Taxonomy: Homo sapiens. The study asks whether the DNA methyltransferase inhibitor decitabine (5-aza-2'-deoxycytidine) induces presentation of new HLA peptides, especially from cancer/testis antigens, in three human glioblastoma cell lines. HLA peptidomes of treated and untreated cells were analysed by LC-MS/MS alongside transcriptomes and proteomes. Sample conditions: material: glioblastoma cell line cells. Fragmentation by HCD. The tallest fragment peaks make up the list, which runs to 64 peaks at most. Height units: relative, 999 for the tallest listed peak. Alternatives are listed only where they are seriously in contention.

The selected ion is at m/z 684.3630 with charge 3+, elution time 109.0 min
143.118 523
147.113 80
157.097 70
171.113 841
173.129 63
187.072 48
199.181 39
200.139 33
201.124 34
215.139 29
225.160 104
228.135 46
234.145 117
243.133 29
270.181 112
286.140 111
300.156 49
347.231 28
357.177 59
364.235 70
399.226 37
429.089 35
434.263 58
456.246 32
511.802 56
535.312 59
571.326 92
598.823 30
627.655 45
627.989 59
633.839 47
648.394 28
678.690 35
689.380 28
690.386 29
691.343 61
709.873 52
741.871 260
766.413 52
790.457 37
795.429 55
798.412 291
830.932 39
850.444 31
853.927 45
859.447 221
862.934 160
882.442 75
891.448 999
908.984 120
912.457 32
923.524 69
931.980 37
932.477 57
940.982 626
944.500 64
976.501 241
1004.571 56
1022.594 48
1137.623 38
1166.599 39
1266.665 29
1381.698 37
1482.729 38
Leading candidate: VAVGELTDEDVKM[+15.9949]ITSLSK
Match probability: 99%
Not ruled out: none close
Molecular formula: C87H151N21O33S | Theoretical neutral mass: 2050.0504 Da | Explained intensity: 91% | Observed mass: 2050.067 Da | Stretches of unproven order: none
Fragment assignments: a2 143.12; y1 147.11; internal VG 157.10; b2 171.11; internal SL-CO 173.13; internal GE 187.07; internal SL 201.12; internal LT 215.14; internal AVG 228.14; y2 234.15; internal EL 243.13; b3 270.18; internal VGE 286.14; internal GEL 300.16; y3 347.23; internal AVGE 357.18; internal VGEL 399.23; y4 434.26; b5 456.25; y9++ 511.80; y5 535.31; y17+++ 627.66; y17+++ isotope 627.99; y11++ 633.84; y6 648.39; precursor-NH3+++ 678.69; y12++ 691.34; y13-CH4SO++ 709.87; y13++ 741.87; y14-CH4SO++ 766.41; y7 795.43; y14++ 798.41; y15-CH4SO++ 830.93; y15-H2O++ 853.93; y16-CH4SO++ 859.45; y15++ 862.93; y16-H2O++ 882.44; y16++ 891.45; y17-CH4SO++ 908.98; y8 923.52; y17-H2O++ 931.98; y17-NH3++ 932.48; y17++ 940.98; y18-CH4SO++ 944.50; y18++ 976.50; y9 1022.59; y10 1137.62; y11 1266.67; y12 1381.70; y13 1482.73